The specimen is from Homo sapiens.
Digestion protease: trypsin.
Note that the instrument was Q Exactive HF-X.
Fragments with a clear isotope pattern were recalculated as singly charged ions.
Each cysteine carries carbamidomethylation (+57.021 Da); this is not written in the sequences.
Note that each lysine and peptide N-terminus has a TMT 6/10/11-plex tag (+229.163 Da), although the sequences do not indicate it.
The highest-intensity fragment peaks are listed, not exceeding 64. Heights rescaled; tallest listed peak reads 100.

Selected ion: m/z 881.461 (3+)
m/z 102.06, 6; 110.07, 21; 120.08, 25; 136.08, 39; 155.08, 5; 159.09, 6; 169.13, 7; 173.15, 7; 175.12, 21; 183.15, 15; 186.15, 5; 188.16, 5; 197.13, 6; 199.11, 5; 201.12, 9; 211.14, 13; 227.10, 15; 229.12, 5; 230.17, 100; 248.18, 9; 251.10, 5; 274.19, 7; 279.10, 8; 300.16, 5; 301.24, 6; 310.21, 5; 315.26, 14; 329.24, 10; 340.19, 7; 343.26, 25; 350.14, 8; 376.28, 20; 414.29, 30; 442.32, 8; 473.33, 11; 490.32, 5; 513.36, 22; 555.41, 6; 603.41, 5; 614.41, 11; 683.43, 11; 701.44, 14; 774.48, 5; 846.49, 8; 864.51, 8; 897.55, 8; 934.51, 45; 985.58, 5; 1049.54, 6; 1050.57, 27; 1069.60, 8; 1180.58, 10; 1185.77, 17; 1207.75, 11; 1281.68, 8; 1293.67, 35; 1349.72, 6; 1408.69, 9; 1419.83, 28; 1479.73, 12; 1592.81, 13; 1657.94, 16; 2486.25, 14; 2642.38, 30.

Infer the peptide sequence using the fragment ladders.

Taking the precursor at m/z 881.461 with its charge of 3+, we get a neutral mass of 2641.361 Da.

y ladder from the C-terminus, baseline water + proton = 19.018:
y1 175.12: +156.10 = R
y3 603.41: +428.29 = a gap that may be A + K(+229.16) (this step gives no order)
y5 774.48: +171.07 = a gap that may be G + N (this step gives no order)
y6 934.51: +160.03 = C(+57.02)
y7 1049.54: +115.03 = D
y8 1180.58: +131.04 = M
y9 1293.67: +113.09 = L/I
y10 1408.69: +115.02 = D
y11 1479.73: +71.04 = A
y12 1592.81: +113.08 = L/I
End of the y ladder to MH+: 1049.56 = a gap (residues unknown)

b ions: N-terminus first, starting mass one proton (1.007):
b1 343.26: +342.25 = L/I with the terminal +229.16
b2 414.29: +71.03 = A
b3 513.36: +99.07 = V
b4 614.41: +101.05 = T
b5 701.44: +87.03 = S
b6 864.51: +163.07 = Y
b? 1050.57: +186.06 = a gap that may be W, or A + D, or E + G (this step gives no order)
b? 1349.72: +299.15 = a gap that may be L/I + W (this step gives no order)

These singly charged ions give only part of the sequence: LAVTSY<186.06>LADLMDC<171.07><428.29>R. Any L could be I.

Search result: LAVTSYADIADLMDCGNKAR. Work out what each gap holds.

AD weighs 186.064, for the gap of 186.06.
GN weighs 171.064, for the gap of 171.07.
K(tmt)A weighs 428.295, for the gap of 428.29.
The peptide's calculated mass is 2641.361 Da.

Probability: 0.99
Labelled peaks: Imm-Y = 136.08 | y1 = 175.12 | int(VT) = 201.12 | int(DI) = 229.12 | cleaved tag = 230.17 | int(SY) = 251.10 | int(ADI) = 300.16 | a1 = 315.26 | b1 = 343.26 | int(YAD) = 350.14 | b2 = 414.29 | b3 = 513.36 | y3 = 603.41 | b4 = 614.41 | b5-H2O = 683.43 | b5 = 701.44 | y5 = 774.48 | b6-H2O = 846.49 | b6 = 864.51 | y6 = 934.51 | y7 = 1049.54 | b8 = 1050.57 | y8 = 1180.58 | y9 = 1293.67 | b11 = 1349.72 | y10 = 1408.69 | y11 = 1479.73 | y12 = 1592.81 | precursor = 2642.38